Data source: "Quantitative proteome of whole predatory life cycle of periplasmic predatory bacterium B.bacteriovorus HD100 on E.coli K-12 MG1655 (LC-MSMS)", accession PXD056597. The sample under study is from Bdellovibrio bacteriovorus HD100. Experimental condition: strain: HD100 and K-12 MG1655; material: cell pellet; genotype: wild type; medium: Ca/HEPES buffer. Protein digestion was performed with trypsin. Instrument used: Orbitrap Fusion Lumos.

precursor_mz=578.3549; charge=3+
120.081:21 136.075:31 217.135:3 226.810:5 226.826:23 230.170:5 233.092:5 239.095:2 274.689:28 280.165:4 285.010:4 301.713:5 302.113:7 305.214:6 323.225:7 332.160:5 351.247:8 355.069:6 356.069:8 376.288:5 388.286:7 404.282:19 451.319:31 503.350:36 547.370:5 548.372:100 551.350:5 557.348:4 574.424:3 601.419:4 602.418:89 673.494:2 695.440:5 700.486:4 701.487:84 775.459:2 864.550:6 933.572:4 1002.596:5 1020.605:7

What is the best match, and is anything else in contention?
{"(tmtpro)-VVVVYSSFPK(tmtpro)": "99%"}

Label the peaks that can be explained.
immonium F	120.081
immonium Y	136.075
y2(2+)	274.689
intact tag	305.214
internal SFP	332.160
a1	376.288
b1	404.282
y1	451.319
b2	503.350
y2	548.372
a3	574.424
b3	602.418
a4	673.494
y3	695.440
b4	701.487
b5	864.550
b6-H2O	933.572
b7-H2O	1020.605

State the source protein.
Uncharacterized protein (Bd2306, Q6MKS7), residues 111 to 120.

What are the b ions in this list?
b1, b2, b3, b4 and b5.

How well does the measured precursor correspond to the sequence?
The m/z calculates to 578.3546, so the error is +0.5 ppm.

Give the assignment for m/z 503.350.
m/z 503.350 is b2: the first 2 residues (VV), charge 1+.